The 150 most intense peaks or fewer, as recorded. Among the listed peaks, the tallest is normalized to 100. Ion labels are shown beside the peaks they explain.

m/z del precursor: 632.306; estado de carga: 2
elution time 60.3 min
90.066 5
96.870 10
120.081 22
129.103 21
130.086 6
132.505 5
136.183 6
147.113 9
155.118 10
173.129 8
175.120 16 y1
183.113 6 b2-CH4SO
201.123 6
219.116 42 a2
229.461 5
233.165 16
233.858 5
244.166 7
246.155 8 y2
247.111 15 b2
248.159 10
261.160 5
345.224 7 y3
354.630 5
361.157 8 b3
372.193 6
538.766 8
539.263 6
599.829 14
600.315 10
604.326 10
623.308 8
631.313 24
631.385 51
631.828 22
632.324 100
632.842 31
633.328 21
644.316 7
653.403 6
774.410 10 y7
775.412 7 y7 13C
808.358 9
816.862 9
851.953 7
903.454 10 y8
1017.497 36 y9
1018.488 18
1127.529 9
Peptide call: M[+15.9949]VNESDNIVAR
Confidence in the match: high
Backbone bonds with an ion: 6 of 10
Protein match: Transcription factor PDR1 (PDR1, P12383)
Protein positions: 694-704
Organism: Saccharomyces cerevisiae
Precursor neutral mass: 1262.597 Da
Residues whose order the peaks leave open: M1-V2, S5-I8

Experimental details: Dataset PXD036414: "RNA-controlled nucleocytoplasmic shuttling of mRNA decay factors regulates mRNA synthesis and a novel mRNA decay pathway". The sample originates from Saccharomyces cerevisiae. Recorded for this sample: treatment: anti-FLAG pull-down (bait Xrn1-FLAG); extract: SDS-PAGE in-gel tryptic digest. Proteolytic enzyme: trypsin. Fragmentation by HCD; spectra measured on Q Exactive.